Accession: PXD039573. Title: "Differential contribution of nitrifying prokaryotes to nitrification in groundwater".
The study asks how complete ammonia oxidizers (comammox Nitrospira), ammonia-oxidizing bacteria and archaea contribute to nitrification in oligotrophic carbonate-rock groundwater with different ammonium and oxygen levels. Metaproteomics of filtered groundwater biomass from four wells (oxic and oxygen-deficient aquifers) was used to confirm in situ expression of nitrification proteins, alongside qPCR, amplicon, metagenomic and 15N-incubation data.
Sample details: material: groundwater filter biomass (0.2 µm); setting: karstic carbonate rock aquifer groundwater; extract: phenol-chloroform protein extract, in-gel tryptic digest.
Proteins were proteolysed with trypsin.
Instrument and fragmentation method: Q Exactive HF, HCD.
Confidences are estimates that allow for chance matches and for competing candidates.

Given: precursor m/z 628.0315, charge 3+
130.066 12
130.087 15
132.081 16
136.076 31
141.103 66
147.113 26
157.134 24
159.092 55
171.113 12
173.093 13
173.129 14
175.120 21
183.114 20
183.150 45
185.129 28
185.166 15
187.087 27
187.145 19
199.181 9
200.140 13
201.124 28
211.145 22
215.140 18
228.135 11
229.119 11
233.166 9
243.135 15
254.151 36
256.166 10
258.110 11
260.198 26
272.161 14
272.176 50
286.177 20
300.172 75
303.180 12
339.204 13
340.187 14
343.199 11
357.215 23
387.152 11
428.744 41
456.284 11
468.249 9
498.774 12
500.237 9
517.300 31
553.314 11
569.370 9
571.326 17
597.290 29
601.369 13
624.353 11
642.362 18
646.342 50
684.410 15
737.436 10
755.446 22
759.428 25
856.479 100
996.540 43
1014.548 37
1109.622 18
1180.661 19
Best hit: LWVTAIAIGTPIEGAEIK
Reliability: 0.99
Modifications: none | Chemical formula: C88H144N20O25 | Precursor mass error: +6.1 ppm | Bonds covered: 11 of 17 | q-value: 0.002 | Residues the ladder does not order: L1-W2, V3-A5, G9-T10, G14-E16
Annotation:
130.066 12 ?
130.087 15 y1-NH3
132.081 16 ?
136.076 31 ?
141.103 66 ?
147.113 26 y1
157.134 24 internal AI-CO
159.092 55 W immonium
171.113 12 internal IG
173.093 13 internal TA
173.129 14 internal VT-CO
175.120 21 ?
183.114 20 internal VT-H2O
183.150 45 internal PI-CO
185.129 28 internal AI
185.166 15 ?
187.087 27 ?
187.145 19 ?
199.181 9 ?
200.140 13 ?
201.124 28 internal VT
211.145 22 internal PI
215.140 18 internal IE-CO
228.135 11 ?
229.119 11 ?
233.166 9 ?
243.135 15 internal IE
254.151 36 internal VTA-H2O
256.166 10 internal AIA
258.110 11 internal EGA
260.198 26 y2
272.161 14 internal VTA
272.176 50 a2
286.177 20 internal TAI
300.172 75 b2
303.180 12 ?
339.204 13 ?
340.187 14 internal PIE
343.199 11 internal AIGT
357.215 23 internal TAIA
387.152 11 internal EGAE
428.744 41 y8^2
456.284 11 ?
468.249 9 internal PIEGA
498.774 12 y10-H2O^2
500.237 9 ?
517.300 31 y5
553.314 11 b5-H2O
569.370 9 ?
571.326 17 b5
597.290 29 internal PIEGAE
601.369 13 ?
624.353 11 ?
642.362 18 ?
646.342 50 y6
684.410 15 b6
737.436 10 b7-H2O
755.446 22 b7
759.428 25 y7
856.479 100 y8
996.540 43 y10-H2O
1014.548 37 y10
1109.622 18 y11-H2O
1180.661 19 y12-H2O